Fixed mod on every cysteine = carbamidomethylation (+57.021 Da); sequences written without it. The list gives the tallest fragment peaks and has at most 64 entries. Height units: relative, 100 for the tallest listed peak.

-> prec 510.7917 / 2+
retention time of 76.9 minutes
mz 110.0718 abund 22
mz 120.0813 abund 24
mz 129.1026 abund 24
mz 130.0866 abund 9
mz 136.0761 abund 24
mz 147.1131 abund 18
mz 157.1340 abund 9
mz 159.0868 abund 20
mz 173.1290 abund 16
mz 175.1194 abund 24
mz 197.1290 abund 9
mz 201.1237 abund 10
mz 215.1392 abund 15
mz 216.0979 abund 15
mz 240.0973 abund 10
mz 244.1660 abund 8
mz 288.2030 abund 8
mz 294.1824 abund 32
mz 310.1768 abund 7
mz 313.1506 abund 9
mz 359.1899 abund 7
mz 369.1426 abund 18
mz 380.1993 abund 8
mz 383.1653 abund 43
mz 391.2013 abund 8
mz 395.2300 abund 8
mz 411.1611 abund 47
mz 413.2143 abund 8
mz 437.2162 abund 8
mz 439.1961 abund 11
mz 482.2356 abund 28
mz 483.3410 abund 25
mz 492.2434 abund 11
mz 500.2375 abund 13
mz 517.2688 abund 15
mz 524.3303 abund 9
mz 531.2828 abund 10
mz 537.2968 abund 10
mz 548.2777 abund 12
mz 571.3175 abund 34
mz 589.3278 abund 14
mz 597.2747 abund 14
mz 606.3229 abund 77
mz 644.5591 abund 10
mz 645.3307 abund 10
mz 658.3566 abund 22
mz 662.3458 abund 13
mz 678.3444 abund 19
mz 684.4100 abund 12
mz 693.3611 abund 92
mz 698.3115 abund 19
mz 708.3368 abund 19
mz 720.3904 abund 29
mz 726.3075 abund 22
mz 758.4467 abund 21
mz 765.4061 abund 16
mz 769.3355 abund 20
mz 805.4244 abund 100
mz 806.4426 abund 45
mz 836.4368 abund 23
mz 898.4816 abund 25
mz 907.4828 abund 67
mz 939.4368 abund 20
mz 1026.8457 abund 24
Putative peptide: ITISPNTFK (confident, 99%)
Chemical formula: C47H77N11O14; Calculated monoisotopic mass: 1019.5651 Da; Share of listed intensity explained: 32%; Bond coverage: 7 of 8; From protein: NADH-cytochrome b5 reductase (BN1205_071810, B9PLM9); Residues: 79-87; Precursor neutral mass: 1019.569 Da; Order not shown by the fragments: P5-N6
Peaks accounted for: y1+ (147.1131); y2+ (294.1824); y3+ (395.2300); y5+ (606.3229); y6+ (693.3611); y7+ (806.4426); y8+ (907.4828); b2+ (215.1392); y1-H2O+ (129.1026); y1-NH3+ (130.0866); y4-NH3+ (492.2434); b2-H2O+ (197.1290); internal PNT (313.1506); imm. F (120.0813)

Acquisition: The study's record names Homo sapiens and Toxoplasma gondii RH. Recorded for this sample: strain: RH AP2XII-1 mAID / AP2XI-2 mAID; material: infected human foreskin fibroblast cells; genotype: AP2XII-1 and AP2XI-2 conditional double knockdown (auxin-inducible degron); treatment: indole-3-acetic acid (AP2 depletion); time: 48 h; medium: DMEM with 10% fetal bovine serum. Proteolytic enzyme: trypsin. The mass spectrometer used for acquisition was Q Exactive HF.